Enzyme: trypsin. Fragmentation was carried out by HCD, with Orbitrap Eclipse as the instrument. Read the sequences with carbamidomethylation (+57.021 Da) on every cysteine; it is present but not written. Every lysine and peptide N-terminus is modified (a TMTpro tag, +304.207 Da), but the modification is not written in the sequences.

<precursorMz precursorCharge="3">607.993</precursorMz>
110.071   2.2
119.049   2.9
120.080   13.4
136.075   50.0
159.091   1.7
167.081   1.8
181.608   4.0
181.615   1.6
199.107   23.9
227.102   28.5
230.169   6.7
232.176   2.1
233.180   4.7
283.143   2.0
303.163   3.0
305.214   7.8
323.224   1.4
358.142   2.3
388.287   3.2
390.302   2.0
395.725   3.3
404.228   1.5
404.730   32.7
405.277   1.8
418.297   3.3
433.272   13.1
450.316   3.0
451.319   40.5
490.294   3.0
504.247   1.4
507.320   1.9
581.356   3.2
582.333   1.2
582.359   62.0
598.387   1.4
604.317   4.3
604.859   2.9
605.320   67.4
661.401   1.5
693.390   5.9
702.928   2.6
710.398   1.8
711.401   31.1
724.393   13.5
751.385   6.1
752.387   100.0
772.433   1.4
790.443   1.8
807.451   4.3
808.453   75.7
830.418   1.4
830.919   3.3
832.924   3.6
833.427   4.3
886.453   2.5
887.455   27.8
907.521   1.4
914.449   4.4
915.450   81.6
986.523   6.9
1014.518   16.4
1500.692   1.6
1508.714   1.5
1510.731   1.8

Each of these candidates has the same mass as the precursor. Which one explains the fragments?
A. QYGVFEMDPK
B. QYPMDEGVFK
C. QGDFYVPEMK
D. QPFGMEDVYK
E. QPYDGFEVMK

Choose C, QGDFYVPEMK. b and y ions matched in the spectrum: 2 for A, 4 for B, 12 for C, 2 for D and 4 for E.

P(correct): 99%
Peaks accounted for:
752.387  b4
915.450  b5
808.453  y4
605.320  b3
582.359  y2
136.075  imm. Y
451.319  y1
404.730  y4²⁺
711.401  y3
227.102  internal PE
887.455  a5
199.107  internal PE-CO
1014.518  b6
724.393  a4
120.080  imm. F
433.272  b1
305.214  intact tag
986.523  a6
693.390  y3-H2O
395.725  y4-H2O²⁺
490.294  b2
358.142  internal PEM
405.277  a1
790.443  y4-H2O
907.521  y5